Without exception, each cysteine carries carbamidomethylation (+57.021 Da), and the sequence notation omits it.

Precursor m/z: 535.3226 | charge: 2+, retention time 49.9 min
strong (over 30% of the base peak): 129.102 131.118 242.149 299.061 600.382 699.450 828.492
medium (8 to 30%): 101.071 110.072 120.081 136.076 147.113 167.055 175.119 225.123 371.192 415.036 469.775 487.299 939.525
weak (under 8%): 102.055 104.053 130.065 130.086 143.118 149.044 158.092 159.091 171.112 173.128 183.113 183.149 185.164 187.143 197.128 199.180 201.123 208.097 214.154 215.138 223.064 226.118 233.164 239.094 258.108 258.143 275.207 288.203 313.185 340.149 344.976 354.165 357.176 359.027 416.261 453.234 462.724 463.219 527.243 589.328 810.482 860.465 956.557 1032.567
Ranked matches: {"LQEVLAQLR": 0.99}
Mods: none; Monoisotopic mass: 1068.6291 Da; Precursor mass error: +1.4 ppm
Interpreted peaks:
828.492,y_7
242.149,b_2
600.382,y_5
699.450,y_6
487.299,y_4
175.119,y_1
225.123,b_2-17
469.775,y_8-18^2
939.525,y_8-17
371.192,b_3
101.071,imm(Q)
416.261,y_3
258.108,int QE
102.055,imm(E)
956.557,y_8
288.203,y_2
810.482,y_7-18
453.234,b_4-17
214.154,a_2
354.165,b_3-17
313.185,int LAQ
357.176,int QEV
158.092,y_1-17

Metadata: Material from Homo sapiens was analysed. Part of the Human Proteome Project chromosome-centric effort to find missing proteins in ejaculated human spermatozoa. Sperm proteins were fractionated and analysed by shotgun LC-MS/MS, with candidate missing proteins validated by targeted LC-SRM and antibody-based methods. The sample: material: ejaculated spermatozoa. The digesting enzyme was trypsin. Ion dissociation was performed by HCD.